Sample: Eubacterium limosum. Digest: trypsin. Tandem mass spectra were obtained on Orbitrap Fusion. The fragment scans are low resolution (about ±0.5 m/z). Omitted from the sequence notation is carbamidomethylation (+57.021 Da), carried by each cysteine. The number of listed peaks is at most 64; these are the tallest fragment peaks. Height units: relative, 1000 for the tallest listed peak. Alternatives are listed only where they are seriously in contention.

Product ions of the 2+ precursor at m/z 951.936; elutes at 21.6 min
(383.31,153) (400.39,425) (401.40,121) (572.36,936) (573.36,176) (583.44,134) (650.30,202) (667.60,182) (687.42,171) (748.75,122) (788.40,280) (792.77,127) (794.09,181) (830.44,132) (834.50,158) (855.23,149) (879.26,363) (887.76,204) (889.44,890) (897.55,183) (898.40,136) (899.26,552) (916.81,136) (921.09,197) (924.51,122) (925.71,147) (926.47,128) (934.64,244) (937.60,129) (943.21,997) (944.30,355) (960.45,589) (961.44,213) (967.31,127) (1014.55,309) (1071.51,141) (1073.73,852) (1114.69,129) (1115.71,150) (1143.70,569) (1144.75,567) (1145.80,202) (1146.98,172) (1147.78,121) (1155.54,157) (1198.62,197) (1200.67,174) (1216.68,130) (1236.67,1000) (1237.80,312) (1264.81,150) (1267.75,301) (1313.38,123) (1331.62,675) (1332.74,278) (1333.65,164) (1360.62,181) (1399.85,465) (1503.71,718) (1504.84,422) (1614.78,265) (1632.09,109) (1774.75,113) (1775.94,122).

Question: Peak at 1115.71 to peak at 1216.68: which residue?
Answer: Gap of 100.97 observed, consistent with residue mass 101.05 for threonine (T).

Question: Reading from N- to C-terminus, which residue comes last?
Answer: R = arginine.

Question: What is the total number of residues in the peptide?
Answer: 16 residues in total.

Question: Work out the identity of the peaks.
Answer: 400.39 is y(3) +QPR, 572.36 is y(5) +GD, 687.42 is y(6) +D, 788.40 is y(7) +T, 889.44 is y(8) +T, 960.45 is y(9) +A, 1073.73 is y(10) +L, 1236.67 is y(11) +Y, 1399.85 is y(12) +Y, 1614.78 is y(14) +NT, 1774.75 is y(15) +C, 830.44 is b(6), 1014.55 is b(8) +LA, 1115.71 is b(9) +T, 1216.68 is b(10) +T, 1331.62 is b(11) +D, 1503.71 is b(13) +GD, 383.31 is y(3)-NH3, 650.30 is b(5)-NH3, 1198.62 is b(10)-H2O, 943.21 is precursor-H2O^2, 401.40 is y(3)+i, 573.36 is y(5)+i, 961.44 is y(9)+i, 1237.80 is y(11)+i, 1332.74 is b(11)+i, 1504.84 is b(13)+i, 1775.94 is y(15)+i

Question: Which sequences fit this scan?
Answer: KCNTYYLATTDGDQPR, confident, 99%

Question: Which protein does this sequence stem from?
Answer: NimC/NimA family protein (B2M23_18960, A0AAC9QWQ9), residues 10 to 25; it is shared, with other genes numbering 1.

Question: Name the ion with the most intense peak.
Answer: m/z 1236.67 is y(11): the last 11 residues (YLATTDGDQPR), charge 1+.

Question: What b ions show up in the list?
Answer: b6, b8, b9, b10, b11 and b13.

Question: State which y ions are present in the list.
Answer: y3, y5, y6, y7, y8, y9, y10, y11, y12, y14 and y15.